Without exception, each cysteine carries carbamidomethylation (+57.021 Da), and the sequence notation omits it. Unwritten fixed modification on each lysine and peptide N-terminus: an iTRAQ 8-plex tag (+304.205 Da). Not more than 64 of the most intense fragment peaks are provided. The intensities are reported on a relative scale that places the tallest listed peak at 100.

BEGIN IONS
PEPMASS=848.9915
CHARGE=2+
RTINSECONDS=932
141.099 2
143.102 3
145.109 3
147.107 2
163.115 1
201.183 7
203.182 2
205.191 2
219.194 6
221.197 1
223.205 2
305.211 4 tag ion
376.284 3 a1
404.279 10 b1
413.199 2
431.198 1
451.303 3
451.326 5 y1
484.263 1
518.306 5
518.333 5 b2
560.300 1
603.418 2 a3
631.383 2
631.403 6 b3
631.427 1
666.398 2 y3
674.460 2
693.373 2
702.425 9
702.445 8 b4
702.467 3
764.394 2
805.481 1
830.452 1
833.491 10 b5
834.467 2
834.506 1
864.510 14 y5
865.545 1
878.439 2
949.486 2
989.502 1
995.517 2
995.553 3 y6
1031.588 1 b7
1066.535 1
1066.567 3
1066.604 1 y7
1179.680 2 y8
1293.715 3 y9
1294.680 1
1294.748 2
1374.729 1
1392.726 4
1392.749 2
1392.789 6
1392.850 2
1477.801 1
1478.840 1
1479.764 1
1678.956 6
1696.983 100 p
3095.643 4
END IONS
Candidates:
1) VNLAMPTSQK: firm, 99%
Molecular formula: C60[13C]14H129N19[15N]2O21S
Theoretical neutral mass: 1695.9803 Da
Error: -7.0 ppm
Matched intensity: 61%
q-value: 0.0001
Measured neutral mass: 1695.968 Da
Residues the ladder does not order: P6-T7, S8-Q9

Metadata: The sample was prepared from Arachis hypogaea. Sample details: run type: fraction series; material: shell; extract: high-pH reversed-phase peptide fraction; itraq channels: mixed treatment conditions. The enzyme used for digestion was trypsin. Acquired on TripleTOF 5600.